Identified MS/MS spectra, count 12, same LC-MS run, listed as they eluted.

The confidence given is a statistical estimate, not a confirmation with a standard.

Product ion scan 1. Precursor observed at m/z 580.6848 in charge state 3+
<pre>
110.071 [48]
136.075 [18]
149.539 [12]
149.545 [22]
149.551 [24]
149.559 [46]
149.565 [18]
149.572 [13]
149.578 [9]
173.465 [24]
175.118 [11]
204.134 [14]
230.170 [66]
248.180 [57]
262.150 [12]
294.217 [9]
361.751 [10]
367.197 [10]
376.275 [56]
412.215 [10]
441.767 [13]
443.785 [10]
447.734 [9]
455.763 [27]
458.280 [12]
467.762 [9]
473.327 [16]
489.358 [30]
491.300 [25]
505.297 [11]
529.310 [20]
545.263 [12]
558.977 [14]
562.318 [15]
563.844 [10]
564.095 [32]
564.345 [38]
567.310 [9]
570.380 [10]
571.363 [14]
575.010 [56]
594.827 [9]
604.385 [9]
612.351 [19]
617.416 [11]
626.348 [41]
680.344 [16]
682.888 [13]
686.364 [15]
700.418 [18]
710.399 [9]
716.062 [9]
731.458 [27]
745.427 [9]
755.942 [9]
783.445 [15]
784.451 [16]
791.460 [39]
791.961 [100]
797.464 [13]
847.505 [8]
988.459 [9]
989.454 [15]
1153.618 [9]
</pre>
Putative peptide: (+229.16)-K(+229.16)YC(+57.02)VNQLK(+229.16)
Match confidence: 99%
Competing matches: none
Formula: C70[13C]12H137N16[15N]3O19S; Precursor mass error: -2.7 ppm; Matched intensity: 30%; Order not fixed by the main ion series: Y2-C3
Peak annotations:
| m/z | ion |
|---|---|
| 230.170 | intact tag |
| 575.010 | precursor-NH3+++ |
| 376.275 | y1+ |
| 626.348 | b6++ |
| 489.358 | y2+ |
| 455.763 | b3++ |
| 731.458 | y4+ |
| 136.075 | imm. Y |
| 562.318 | b5++ |
| 682.888 | b7++ |
| 505.297 | b4++ |
| 617.416 | y3+ |
| 1153.618 | y7+ |
| 294.217 | b1++ |

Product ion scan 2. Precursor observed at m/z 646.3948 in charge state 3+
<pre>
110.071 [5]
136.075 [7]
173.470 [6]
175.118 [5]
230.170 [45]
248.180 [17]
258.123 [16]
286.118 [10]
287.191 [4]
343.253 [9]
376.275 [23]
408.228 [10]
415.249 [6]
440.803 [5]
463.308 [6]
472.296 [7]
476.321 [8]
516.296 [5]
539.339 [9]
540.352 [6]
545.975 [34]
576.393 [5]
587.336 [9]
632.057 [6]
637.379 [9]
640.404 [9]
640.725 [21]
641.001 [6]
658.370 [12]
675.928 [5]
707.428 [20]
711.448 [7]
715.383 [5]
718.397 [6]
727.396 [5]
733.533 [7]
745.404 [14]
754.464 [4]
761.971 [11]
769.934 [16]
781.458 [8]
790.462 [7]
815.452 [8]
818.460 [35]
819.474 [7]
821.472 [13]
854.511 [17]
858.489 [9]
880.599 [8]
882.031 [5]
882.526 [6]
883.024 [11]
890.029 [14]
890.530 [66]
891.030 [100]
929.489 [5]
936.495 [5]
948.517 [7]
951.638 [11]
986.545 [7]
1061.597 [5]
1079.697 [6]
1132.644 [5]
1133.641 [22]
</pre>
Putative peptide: (+229.16)-GQTAASLQAFK(+229.16)K(+229.16)
Match confidence: 99%
Competing matches: none
Formula: C79[13C]12H152N19[15N]3O23; Precursor mass error: -4.6 ppm; Matched intensity: 31%; Order not fixed by the main ion series: none
Peak annotations:
| m/z | ion |
|---|---|
| 230.170 | intact tag |
| 376.275 | y1+ |
| 640.725 | precursor-NH3+++ |
| 745.404 | b6+ |
| 658.370 | b5+ |
| 761.971 | y10++ |
| 951.638 | y4+ |
| 587.336 | b4+ |
| 640.404 | y7++ |
| 858.489 | b7+ |
| 476.321 | y4++ |
| 880.599 | y3+ |
| 781.458 | b11++ |
| 986.545 | b8+ |
| 711.448 | y9++ |
| 733.533 | y2+ |
| 1079.697 | y5+ |
| 415.249 | b2+ |
| 540.352 | y5++ |
| 440.803 | y3++ |
| 675.928 | y8++ |
| 727.396 | b6-H2O+ |
| 516.296 | b3+ |
| 287.191 | b1+ |

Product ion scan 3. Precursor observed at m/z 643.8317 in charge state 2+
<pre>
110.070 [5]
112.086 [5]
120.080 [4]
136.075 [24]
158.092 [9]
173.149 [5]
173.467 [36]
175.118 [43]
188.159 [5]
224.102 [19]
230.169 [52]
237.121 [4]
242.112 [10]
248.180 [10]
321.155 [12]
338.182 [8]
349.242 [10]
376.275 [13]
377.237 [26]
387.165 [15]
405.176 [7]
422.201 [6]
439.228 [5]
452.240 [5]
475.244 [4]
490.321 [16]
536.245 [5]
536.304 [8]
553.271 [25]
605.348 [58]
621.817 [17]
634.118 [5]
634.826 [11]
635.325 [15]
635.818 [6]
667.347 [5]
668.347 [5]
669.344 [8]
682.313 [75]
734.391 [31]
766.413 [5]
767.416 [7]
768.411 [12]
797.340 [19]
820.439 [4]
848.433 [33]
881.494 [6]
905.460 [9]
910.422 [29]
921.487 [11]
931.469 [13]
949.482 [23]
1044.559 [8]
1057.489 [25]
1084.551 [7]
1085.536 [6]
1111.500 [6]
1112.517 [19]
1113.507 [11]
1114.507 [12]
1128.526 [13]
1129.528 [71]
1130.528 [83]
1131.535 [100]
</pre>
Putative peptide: (+229.16)-FIDENTYR
Match confidence: 99%
Competing matches: none
Formula: C55[13C]4H88N13[15N]O18; Precursor mass error: -1.3 ppm; Matched intensity: 49%; Order not fixed by the main ion series: none
Peak annotations:
| m/z | ion |
|---|---|
| 682.313 | y5+ |
| 605.348 | b3+ |
| 230.169 | intact tag |
| 175.118 | y1+ |
| 848.433 | b5+ |
| 734.391 | b4+ |
| 910.422 | y7+ |
| 377.237 | b1+ |
| 553.271 | y4+ |
| 136.075 | imm. Y |
| 949.482 | b6+ |
| 797.340 | y6+ |
| 490.321 | b2+ |
| 635.325 | precursor-H2O++ 13C |
| 931.469 | b6-H2O+ |
| 321.155 | y2-NH3+ |
| 634.826 | precursor-H2O++ |
| 921.487 | a6+ |
| 349.242 | a1+ |
| 158.092 | y1-NH3+ |
| 338.182 | y2+ |
| 422.201 | y3-NH3+ |
| 439.228 | y3+ |
| 536.245 | y4-NH3+ |
| 112.086 | imm. R-NH3 |
| 120.080 | imm. F |
| 820.439 | a5+ |

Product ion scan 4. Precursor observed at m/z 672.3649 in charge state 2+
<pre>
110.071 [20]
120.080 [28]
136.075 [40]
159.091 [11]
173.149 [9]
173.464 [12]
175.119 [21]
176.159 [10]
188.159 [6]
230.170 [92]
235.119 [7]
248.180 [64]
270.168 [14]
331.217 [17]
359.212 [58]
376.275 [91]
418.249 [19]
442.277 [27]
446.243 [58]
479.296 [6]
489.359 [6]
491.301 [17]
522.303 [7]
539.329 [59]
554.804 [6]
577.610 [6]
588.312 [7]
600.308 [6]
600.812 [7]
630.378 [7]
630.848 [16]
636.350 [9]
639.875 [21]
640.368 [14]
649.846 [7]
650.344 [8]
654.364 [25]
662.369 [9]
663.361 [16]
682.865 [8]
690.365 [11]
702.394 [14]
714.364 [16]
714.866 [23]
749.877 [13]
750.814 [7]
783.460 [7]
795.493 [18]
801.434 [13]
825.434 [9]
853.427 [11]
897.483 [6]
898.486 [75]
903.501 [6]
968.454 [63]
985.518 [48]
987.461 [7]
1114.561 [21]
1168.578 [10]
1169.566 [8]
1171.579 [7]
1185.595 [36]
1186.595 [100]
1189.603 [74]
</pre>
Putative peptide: (+229.16)-ESPFYDK(+229.16)
Match confidence: 99%
Competing matches: none
Formula: C57[13C]8H96N10[15N]2O18; Precursor mass error: -1.6 ppm; Matched intensity: 48%; Order not fixed by the main ion series: none
Peak annotations:
| m/z | ion |
|---|---|
| 230.170 | intact tag |
| 376.275 | y1+ |
| 898.486 | y5+ |
| 968.454 | b6+ |
| 446.243 | b2+ |
| 359.212 | b1+ |
| 985.518 | y6+ |
| 136.075 | imm. Y |
| 120.080 | imm. F |
| 654.364 | y3+ |
| 418.249 | a2+ |
| 331.217 | a1+ |
| 491.301 | y2+ |
| 663.361 | precursor-H2O++ |
| 801.434 | y4+ |
| 690.365 | b4+ |
| 853.427 | b5+ |
| 636.350 | y3-H2O+ |
| 662.369 | a4+ |
| 825.434 | a5+ |

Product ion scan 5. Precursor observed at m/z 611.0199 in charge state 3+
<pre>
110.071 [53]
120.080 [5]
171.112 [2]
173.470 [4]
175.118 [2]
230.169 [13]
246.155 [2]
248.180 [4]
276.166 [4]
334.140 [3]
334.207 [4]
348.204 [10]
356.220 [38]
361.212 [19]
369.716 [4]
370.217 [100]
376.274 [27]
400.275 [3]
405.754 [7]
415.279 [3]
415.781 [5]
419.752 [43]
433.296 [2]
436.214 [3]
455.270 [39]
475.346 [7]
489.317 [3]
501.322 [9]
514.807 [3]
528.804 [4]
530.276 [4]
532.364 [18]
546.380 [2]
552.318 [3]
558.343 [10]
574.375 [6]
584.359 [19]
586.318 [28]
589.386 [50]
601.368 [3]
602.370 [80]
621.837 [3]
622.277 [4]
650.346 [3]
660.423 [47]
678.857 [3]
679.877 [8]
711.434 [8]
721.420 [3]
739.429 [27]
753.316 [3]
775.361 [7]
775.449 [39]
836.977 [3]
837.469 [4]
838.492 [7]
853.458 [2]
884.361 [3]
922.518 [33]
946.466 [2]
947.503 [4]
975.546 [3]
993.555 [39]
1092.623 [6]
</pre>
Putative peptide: (+229.16)-GLTTHVAFDAGGVK(+229.16)
Match confidence: 99%
Competing matches: none
Formula: C77[13C]8H137N19[15N]2O23; Precursor mass error: -1.4 ppm; Matched intensity: 82%; Order not fixed by the main ion series: G1-L2
Peak annotations:
| m/z | ion |
|---|---|
| 370.217 | b5++ |
| 602.370 | b4+ |
| 110.071 | imm. H |
| 589.386 | y4+ |
| 660.423 | y5+ |
| 419.752 | b6++ |
| 993.555 | y8+ |
| 455.270 | b7++ |
| 775.449 | y6+ |
| 922.518 | y7+ |
| 586.318 | b9++ |
| 739.429 | b5+ |
| 376.274 | y1+ |
| 584.359 | b4-H2O+ |
| 361.212 | b5-H2O++ |
| 532.364 | y3+ |
| 230.169 | intact tag |
| 501.322 | b3+ |
| 711.434 | a5+ |
| 838.492 | b6+ |
| 475.346 | y2+ |
| 1092.623 | y9+ |
| 574.375 | a4+ |
| 120.080 | imm. F |
| 528.804 | b8++ |
| 621.837 | b10++ |
| 678.857 | b12++ |
| 334.140 | int(AFD) |
| 650.346 | b11++ |
| 400.275 | b2+ |
| 975.546 | y8-H2O+ |
| 721.420 | b5-H2O+ |
| 171.112 | int(VA) |
Another precursor seems to contribute: (+229.16)-DQGMNVAMMADSSSR/3 at m/z 610.28, with y1+ 175.118, y4+ 436.214, b3+ 530.276, y6+ 622.277, y7+ 753.316, b5+ 775.361, y8+ 884.361

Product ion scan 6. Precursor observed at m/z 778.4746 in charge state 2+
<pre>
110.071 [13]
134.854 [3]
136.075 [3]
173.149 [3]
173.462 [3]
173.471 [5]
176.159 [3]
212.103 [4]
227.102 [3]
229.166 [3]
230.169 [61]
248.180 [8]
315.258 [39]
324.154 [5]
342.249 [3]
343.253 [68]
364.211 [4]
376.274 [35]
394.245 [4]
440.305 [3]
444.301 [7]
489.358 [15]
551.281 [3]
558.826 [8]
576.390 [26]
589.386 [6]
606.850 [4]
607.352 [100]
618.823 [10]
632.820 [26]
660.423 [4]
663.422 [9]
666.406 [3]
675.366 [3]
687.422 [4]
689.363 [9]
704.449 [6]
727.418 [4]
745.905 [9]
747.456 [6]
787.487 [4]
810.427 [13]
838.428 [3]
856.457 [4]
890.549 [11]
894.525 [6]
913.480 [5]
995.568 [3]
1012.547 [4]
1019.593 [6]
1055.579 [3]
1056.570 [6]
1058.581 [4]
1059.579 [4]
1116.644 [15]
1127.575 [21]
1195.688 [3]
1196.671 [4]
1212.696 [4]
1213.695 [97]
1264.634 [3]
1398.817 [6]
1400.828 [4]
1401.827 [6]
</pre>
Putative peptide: (+229.16)-IPPELNSSIK(+229.16)
Match confidence: 99%
Competing matches: none
Formula: C65[13C]8H124N14[15N]2O20; Precursor mass error: -2.6 ppm; Matched intensity: 66%; Order not fixed by the main ion series: L5-N6
Peak annotations:
| m/z | ion |
|---|---|
| 607.352 | y9++ |
| 1213.695 | y9+ |
| 343.253 | b1+ |
| 230.169 | intact tag |
| 315.258 | a1+ |
| 376.274 | y1+ |
| 576.390 | y3+ |
| 1116.644 | y8+ |
| 489.358 | y2+ |
| 890.549 | y6+ |
| 663.422 | y4+ |
| 558.826 | y8++ |
| 1019.593 | y7+ |
| 324.154 | int(PPE) |
| 1196.671 | y9-NH3+ |
| 227.102 | int(PE) |
| 666.406 | b4+ |
| 551.281 | int(PPELN) |
| 440.305 | b2+ |
| 1195.688 | y9-H2O+ |

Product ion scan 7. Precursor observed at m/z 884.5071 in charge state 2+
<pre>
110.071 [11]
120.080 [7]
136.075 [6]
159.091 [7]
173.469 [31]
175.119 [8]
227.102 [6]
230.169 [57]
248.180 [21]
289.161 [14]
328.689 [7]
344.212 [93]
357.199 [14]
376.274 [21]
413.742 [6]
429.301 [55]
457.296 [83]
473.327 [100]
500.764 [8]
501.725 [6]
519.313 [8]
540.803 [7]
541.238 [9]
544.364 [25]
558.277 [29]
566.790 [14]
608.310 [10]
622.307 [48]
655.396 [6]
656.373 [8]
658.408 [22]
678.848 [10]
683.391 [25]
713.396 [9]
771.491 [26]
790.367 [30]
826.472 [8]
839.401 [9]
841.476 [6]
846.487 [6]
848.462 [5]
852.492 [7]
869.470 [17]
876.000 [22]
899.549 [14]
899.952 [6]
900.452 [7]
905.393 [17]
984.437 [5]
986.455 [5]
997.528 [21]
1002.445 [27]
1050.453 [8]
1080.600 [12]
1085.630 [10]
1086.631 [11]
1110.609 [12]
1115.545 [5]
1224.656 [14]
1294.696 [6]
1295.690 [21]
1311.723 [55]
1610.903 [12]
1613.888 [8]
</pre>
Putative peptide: (+229.16)-NIPEWQLNAPK(+229.16)
Match confidence: 99%
Competing matches: none
Formula: C76[13C]8H132N18[15N]2O21; Precursor mass error: -5.0 ppm; Matched intensity: 62%; Order not fixed by the main ion series: P3-E4
Peak annotations:
| m/z | ion |
|---|---|
| 473.327 | y2+ |
| 344.212 | b1+ |
| 457.296 | b2+ |
| 230.169 | intact tag |
| 1311.723 | y9+ |
| 429.301 | a2+ |
| 771.491 | y5+ |
| 683.391 | b4+ |
| 544.364 | y3+ |
| 658.408 | y4+ |
| 876.000 | precursor-NH3++ |
| 997.528 | b6+ |
| 1295.690 | b9+ |
| 376.274 | y1+ |
| 869.470 | b5+ |
| 1224.656 | b8+ |
| 899.549 | y6+ |
| 1110.609 | b7+ |
| 1086.631 | y7+ 13C |
| 1085.630 | y7+ |
| 541.238 | int(PEWQ) |
| 159.091 | imm. W |
| 841.476 | a5+ |
| 227.102 | int(PE) |
| 655.396 | a4+ |
| 1294.696 | y9-NH3+ |

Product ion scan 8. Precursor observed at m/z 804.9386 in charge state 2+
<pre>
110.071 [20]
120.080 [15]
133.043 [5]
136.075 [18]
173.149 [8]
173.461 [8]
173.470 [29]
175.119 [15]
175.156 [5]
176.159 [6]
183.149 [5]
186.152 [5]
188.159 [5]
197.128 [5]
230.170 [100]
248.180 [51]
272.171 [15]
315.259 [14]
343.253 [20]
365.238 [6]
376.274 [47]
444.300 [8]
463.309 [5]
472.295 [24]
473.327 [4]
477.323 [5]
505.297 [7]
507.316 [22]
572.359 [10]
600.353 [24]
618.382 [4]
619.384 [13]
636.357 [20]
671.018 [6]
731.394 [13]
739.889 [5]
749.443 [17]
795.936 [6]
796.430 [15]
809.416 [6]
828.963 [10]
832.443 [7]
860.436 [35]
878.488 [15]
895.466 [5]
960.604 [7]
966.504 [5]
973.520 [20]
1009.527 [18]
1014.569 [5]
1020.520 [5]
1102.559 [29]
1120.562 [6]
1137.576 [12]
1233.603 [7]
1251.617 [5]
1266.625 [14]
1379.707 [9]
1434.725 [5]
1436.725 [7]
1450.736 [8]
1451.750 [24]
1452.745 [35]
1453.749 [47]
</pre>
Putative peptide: (+229.16)-LEQMEIEMK(+229.16)
Match confidence: 99%
Competing matches: none
Formula: C64[13C]8H123N13[15N]2O21S2; Precursor mass error: -2.6 ppm; Matched intensity: 52%; Order not fixed by the main ion series: none
Peak annotations:
| m/z | ion |
|---|---|
| 230.170 | intact tag |
| 376.274 | y1+ |
| 860.436 | b5+ |
| 1102.559 | b7+ |
| 600.353 | b3+ |
| 472.295 | b2+ |
| 507.316 | y2+ |
| 973.520 | b6+ |
| 636.357 | y3+ |
| 343.253 | b1+ |
| 1009.527 | y6+ |
| 749.443 | y4+ |
| 796.430 | precursor-NH3++ |
| 878.488 | y5+ |
| 315.259 | a1+ |
| 1266.625 | y8+ |
| 731.394 | b4+ |
| 1137.576 | y7+ |
| 572.359 | a3+ |
| 444.300 | a2+ |
| 832.443 | a5+ |
| 1233.603 | b8+ |
| 1120.562 | y7-NH3+ |
| 795.936 | precursor-H2O++ |

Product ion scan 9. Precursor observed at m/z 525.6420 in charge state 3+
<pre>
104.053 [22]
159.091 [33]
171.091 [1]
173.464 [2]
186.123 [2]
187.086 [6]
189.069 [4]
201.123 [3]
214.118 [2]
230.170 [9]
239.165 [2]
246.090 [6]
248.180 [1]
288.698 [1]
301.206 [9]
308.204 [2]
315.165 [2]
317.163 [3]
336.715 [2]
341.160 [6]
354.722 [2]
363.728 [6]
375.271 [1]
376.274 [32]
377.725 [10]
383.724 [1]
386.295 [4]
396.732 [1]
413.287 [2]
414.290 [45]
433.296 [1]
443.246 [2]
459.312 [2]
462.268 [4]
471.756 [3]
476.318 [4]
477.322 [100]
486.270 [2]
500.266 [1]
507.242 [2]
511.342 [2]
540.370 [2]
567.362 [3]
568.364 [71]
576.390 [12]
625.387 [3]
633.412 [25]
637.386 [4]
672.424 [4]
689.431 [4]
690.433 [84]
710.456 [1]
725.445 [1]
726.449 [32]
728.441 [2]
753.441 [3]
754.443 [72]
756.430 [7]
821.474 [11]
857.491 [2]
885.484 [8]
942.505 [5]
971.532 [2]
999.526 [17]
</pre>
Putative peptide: (+229.16)-ALPGWMGGVTK(+229.16)
Match confidence: 99%
Competing matches: none
Formula: C67[13C]8H121N15[15N]2O17S; Precursor mass error: -0.9 ppm; Matched intensity: 88%; Order not fixed by the main ion series: none
Peak annotations:
| m/z | ion |
|---|---|
| 477.322 | y2+ |
| 690.433 | y5+ |
| 754.443 | b5+ |
| 568.364 | b4+ |
| 414.290 | b2+ |
| 159.091 | imm. W |
| 376.274 | y1+ |
| 726.449 | a5+ |
| 633.412 | y4+ |
| 104.053 | imm. M |
| 999.526 | b8+ |
| 576.390 | y3+ |
| 821.474 | y6+ |
| 301.206 | b1+ |
| 230.170 | intact tag |
| 885.484 | b6+ |
| 246.090 | int(MGG) |
| 341.160 | int(PGW) |
| 942.505 | b7+ |
| 189.069 | int(MG) |
| 386.295 | a2+ |
| 672.424 | y5-H2O+ |
| 201.123 | int(VT) |
| 214.118 | int(GGV) |
| 540.370 | a4+ |
| 308.204 | y4-H2O++ |
| 315.165 | int(GGVT) |
| 336.715 | y5-H2O++ |
| 511.342 | b3+ |
| 971.532 | a8+ |
| 857.491 | a6+ |
| 459.312 | y2-H2O+ |
| 239.165 | y2++ |
| 288.698 | y3++ |

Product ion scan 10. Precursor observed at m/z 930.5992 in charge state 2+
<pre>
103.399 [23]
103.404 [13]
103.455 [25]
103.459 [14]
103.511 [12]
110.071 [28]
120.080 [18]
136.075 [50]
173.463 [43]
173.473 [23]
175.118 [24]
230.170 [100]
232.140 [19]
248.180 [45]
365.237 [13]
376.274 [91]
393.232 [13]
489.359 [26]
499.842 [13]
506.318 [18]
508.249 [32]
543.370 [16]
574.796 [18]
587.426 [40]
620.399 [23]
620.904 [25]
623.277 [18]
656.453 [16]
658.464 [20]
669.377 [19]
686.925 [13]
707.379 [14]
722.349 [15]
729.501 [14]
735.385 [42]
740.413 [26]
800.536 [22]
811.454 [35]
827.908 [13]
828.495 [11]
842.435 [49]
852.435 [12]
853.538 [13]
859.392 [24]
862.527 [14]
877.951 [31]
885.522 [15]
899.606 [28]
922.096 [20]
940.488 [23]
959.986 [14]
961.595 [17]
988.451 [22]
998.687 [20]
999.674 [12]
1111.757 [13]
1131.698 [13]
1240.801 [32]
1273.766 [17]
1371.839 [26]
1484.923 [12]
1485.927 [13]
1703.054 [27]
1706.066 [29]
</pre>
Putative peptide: (+229.16)-K(+229.16)AAAVVLEMIK(+229.16)
Match confidence: 99%
Competing matches: none
Formula: C77[13C]12H157N16[15N]3O20S; Precursor mass error: -2.6 ppm; Matched intensity: 36%; Order not fixed by the main ion series: none
Peak annotations:
| m/z | ion |
|---|---|
| 230.170 | intact tag |
| 376.274 | y1+ |
| 587.426 | b1+ |
| 1240.801 | b8+ |
| 899.606 | b5+ |
| 1371.839 | b9+ |
| 489.359 | y2+ |
| 620.904 | b8++ |
| 620.399 | y3+ |
| 800.536 | b4+ |
| 658.464 | b2+ |
| 961.595 | y6+ |
| 1273.766 | y10+ |
| 729.501 | b3+ |
| 862.527 | y5+ |
| 1485.927 | b10+ 13C |
| 1111.757 | b7+ |
| 499.842 | b6++ |
| 1131.698 | y8+ |
| 1484.923 | b10+ |

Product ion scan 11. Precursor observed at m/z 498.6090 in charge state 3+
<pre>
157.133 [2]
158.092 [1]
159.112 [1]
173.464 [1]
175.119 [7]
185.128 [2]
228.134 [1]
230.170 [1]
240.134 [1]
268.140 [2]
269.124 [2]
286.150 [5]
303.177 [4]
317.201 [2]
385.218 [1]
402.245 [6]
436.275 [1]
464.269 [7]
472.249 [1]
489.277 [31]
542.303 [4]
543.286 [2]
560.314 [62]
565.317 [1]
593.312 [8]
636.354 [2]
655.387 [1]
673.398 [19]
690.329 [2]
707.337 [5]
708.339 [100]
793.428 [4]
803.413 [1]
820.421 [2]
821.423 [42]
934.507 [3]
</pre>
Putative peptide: (+229.16)-SFEDLLASVQR
Match confidence: 99%
Competing matches: none
Formula: C63[13C]4H109N16[15N]O21; Precursor mass error: -2.5 ppm; Matched intensity: 95%; Order not fixed by the main ion series: none
Peak annotations:
| m/z | ion |
|---|---|
| 708.339 | b4+ |
| 560.314 | y5+ |
| 821.423 | b5+ |
| 489.277 | y4+ |
| 673.398 | y6+ |
| 593.312 | b3+ |
| 175.119 | y1+ |
| 464.269 | b2+ |
| 402.245 | y3+ |
| 286.150 | y2-NH3+ |
| 303.177 | y2+ |
| 542.303 | y5-H2O+ |
| 793.428 | a5+ |
| 934.507 | b6+ |
| 317.201 | b1+ |
| 157.133 | int(LA-CO) |
| 543.286 | y5-NH3+ |
| 690.329 | b4-H2O+ |
| 185.128 | int(LA) |
| 385.218 | y3-NH3+ |
| 655.387 | y6-H2O+ |
| 803.413 | b5-H2O+ |
| 230.170 | intact tag |
| 565.317 | a3+ |
| 228.134 | int(VQ) |
| 472.249 | y4-NH3+ |
| 436.275 | a2+ |
| 158.092 | y1-NH3+ |

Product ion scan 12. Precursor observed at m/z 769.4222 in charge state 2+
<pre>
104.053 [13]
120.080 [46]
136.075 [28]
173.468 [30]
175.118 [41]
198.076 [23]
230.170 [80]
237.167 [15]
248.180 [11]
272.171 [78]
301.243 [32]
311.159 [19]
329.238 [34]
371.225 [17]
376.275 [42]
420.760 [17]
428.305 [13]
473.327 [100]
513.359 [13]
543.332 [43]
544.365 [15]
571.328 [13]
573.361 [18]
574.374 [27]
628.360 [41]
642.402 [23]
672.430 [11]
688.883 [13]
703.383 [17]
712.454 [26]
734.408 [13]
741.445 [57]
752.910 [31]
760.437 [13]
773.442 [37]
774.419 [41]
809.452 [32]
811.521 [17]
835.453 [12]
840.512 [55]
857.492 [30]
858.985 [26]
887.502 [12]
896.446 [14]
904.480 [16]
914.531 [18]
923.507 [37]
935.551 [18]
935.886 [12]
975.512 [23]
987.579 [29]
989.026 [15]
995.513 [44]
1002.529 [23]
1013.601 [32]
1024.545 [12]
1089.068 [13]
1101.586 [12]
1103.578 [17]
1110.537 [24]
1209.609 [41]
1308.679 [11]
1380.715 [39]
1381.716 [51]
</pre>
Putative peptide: (+229.16)-VVDVMMAQFLR
Match confidence: 99%
Competing matches: none
Formula: C66[13C]4H117N16[15N]O17S2; Precursor mass error: -4.0 ppm; Matched intensity: 31%; Order not fixed by the main ion series: F9-L10
Peak annotations:
| m/z | ion |
|---|---|
| 230.170 | intact tag |
| 120.080 | imm. F |
| 995.513 | y8+ |
| 543.332 | b3+ |
| 175.118 | y1+ |
| 1209.609 | y10+ |
| 773.442 | b5+ |
| 329.238 | b1+ |
| 301.243 | a1+ |
| 1110.537 | y9+ |
| 975.512 | b7+ |
| 642.402 | b4+ |
| 1103.578 | b8+ |
| 904.480 | b6+ |
| 896.446 | y7+ |
| 104.053 | imm. M |
| 428.305 | b2+ |

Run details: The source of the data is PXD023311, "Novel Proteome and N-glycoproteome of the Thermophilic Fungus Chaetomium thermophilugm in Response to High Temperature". The sample analysed here came from Thermochaetoides thermophila. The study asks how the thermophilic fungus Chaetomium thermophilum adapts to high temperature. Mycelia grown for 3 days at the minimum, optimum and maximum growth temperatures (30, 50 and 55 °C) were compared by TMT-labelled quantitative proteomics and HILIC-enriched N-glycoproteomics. The sample: strain: CGMCC 3.17990; material: mycelium; medium: CCM medium; time: 3 days growth; temperature: 30, 50 and 55 °C mixed in one TMT set; fraction: 12. Protease for the digest: trypsin. Instrument: Q Exactive Plus, HCD.